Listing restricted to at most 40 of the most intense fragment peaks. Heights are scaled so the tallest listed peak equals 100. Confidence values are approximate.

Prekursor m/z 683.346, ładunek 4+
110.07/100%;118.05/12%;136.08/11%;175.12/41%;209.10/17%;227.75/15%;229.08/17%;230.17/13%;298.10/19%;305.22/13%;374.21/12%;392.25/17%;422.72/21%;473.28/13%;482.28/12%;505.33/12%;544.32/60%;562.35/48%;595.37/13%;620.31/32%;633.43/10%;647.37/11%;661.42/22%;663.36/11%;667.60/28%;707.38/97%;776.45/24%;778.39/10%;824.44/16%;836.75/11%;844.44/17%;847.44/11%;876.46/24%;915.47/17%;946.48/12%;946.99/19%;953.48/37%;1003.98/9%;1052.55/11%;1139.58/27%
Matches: {"[TMTpro]-SLGVDM[Oxidation]DDK[TMTpro]DDAHYAVQAR": 0.99}
Modified residues: a TMTpro tag on the N-terminus, oxidation on M6 and a TMTpro tag on K9
Molecular formula: C103[13C]14H186N28[15N]4O40S
Calculated mass: 2729.3576 Da
Intensity explained: 61%
From protein: GTP-binding protein 4 (GTPBP4, Q9BZE4)
Position in protein: 526-544
Species: Homo sapiens
Neutral mass: 2729.355 Da
Order not fixed by the main ion series: M6-D11, Q17-A18
Assigned peaks: 175.12 -> y1 +R | 374.21 -> y3 +QA | 473.28 -> y4 +V | 544.32 -> y5 +A | 707.38 -> y6 +Y | 844.44 -> y7 +H | 422.72 -> y7^2 | 915.47 -> y8 +A | 392.25 -> b1 +[TMTpro]-S | 505.33 -> b2 +L | 562.35 -> b3 +G | 661.42 -> b4 +V | 776.45 -> b5 +D | 1003.98 -> b13-NH3^2 | 633.43 -> a4 | 209.10 -> int(AH) | 663.36 -> int(DDK[TMTpro]) | 110.07 -> imm. H | 136.08 -> imm. Y

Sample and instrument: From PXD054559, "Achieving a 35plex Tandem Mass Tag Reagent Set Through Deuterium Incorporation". Organism of origin: Homo sapiens. Experimental condition: material: cells. Protease for the digest: trypsin. Precursors were fragmented using HCD.